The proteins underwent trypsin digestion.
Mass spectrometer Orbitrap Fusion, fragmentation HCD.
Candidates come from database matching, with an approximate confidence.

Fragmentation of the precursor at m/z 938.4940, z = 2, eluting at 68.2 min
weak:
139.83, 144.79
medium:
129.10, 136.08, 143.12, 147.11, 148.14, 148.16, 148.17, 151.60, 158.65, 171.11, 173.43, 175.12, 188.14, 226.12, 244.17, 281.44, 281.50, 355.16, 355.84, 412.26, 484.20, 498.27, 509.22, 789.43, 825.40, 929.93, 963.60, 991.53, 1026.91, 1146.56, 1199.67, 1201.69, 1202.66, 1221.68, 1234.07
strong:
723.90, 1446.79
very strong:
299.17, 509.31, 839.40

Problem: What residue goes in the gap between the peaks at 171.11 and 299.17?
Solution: Measured gap 128.06 versus residue mass 128.06: a match to glutamine (Q).

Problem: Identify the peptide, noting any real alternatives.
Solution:
  VAQMPQEEVELLPPAPK, 99%

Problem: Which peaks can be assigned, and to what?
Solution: 509.31: y5, 299.17: b3, 1446.79: y13, 723.90: y13^2, 244.17: y2, 171.11: b2, 226.12: int. PQ, 484.20: int. PQEE, 355.16: int. PQE, 129.10: y1-H2O, 412.26: y4, 789.43: y14^2, 963.60: y9, 1221.68: y11, 143.12: a2, 147.11: y1